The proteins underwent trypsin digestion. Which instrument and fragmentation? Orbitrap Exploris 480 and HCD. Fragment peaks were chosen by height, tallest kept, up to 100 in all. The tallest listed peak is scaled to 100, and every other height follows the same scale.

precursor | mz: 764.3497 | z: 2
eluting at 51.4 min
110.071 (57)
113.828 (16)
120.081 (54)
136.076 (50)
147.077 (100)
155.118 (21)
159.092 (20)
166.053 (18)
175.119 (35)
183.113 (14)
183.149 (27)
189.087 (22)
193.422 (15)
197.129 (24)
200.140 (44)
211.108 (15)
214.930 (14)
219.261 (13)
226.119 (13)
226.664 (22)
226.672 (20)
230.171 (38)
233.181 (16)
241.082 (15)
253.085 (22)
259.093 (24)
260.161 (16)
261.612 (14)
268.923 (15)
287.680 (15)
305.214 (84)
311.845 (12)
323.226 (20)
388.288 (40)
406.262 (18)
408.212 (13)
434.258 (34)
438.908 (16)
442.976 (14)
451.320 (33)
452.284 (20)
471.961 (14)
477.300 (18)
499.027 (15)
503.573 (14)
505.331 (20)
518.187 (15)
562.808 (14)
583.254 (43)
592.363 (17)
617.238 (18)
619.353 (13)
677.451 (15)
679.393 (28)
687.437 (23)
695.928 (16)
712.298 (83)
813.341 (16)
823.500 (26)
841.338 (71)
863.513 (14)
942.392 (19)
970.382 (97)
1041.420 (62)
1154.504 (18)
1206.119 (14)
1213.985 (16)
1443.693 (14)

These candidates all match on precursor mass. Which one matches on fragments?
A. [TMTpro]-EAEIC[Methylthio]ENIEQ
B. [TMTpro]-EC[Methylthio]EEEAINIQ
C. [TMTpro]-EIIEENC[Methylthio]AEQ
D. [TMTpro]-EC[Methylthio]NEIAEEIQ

B

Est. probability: 99%
Fragment assignments:
* 147.077 = y1+
* 260.161 = y2+
* 305.214 = whole tag
* 406.262 = a1+
* 434.258 = b1+
* 583.254 = b2+
* 712.298 = b3+
* 813.341 = a4+
* 841.338 = b4+
* 942.392 = a5+
* 970.382 = b5+
* 1041.420 = b6+
* 1154.504 = b7+